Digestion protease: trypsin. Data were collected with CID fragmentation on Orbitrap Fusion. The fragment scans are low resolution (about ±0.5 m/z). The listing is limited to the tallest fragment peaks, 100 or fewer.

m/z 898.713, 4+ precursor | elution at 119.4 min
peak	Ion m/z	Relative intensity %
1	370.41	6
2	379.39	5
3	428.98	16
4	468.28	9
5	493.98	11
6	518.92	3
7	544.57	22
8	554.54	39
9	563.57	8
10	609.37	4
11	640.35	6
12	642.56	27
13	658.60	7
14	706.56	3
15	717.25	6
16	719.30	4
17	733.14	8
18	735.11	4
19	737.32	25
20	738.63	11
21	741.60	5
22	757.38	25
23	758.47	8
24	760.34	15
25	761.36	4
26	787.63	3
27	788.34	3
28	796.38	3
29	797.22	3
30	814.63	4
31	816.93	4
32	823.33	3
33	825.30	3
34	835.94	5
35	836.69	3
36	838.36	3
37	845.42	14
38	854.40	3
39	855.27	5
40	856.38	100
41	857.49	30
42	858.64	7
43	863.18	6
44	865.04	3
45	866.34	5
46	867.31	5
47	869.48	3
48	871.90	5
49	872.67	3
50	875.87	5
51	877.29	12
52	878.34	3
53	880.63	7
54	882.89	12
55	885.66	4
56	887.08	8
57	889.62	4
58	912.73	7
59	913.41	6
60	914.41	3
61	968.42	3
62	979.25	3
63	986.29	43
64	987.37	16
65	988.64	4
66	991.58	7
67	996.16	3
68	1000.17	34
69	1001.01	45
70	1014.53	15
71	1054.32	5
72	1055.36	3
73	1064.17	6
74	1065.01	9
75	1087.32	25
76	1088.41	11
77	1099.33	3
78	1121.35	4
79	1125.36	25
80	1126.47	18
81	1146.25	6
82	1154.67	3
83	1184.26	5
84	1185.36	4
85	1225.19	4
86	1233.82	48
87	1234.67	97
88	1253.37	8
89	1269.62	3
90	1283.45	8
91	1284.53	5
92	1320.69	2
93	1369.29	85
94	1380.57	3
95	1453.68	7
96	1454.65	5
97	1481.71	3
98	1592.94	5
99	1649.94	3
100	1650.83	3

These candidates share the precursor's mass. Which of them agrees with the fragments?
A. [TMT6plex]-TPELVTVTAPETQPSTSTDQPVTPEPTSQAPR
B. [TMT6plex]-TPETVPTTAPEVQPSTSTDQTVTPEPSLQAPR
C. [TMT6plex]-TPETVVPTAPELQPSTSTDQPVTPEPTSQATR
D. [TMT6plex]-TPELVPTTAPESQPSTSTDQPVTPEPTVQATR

C, which is [TMT6plex]-TPETVVPTAPELQPSTSTDQPVTPEPTSQATR.

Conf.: confident
Explained peaks: y(9)^2 = 493.98 | y(10)^2 = 544.57 | y(12)^2 = 642.56 | b(5) = 757.38 | b(5) M+1 = 758.47 | y(7) = 760.34 | y(7) M+1 = 761.36 | b(6)-H2O = 838.36 | b(14)^2 = 845.42 | b(6) = 856.38 | b(6) M+1 = 857.49 | y(9)-H2O = 968.42 | y(9) = 986.29 | y(9) M+1 = 987.37 | y(19)^2 = 1000.17 | b(8) = 1054.32 | b(8) M+1 = 1055.36 | y(20)^2 = 1065.01 | y(10) = 1087.32 | y(10) M+1 = 1088.41 | b(9) = 1125.36 | b(9) M+1 = 1126.47 | y(23)^2 = 1233.82 | y(24)^2 = 1269.62 | y(12) = 1283.45 | y(12) M+1 = 1284.53 | b(13) = 1592.94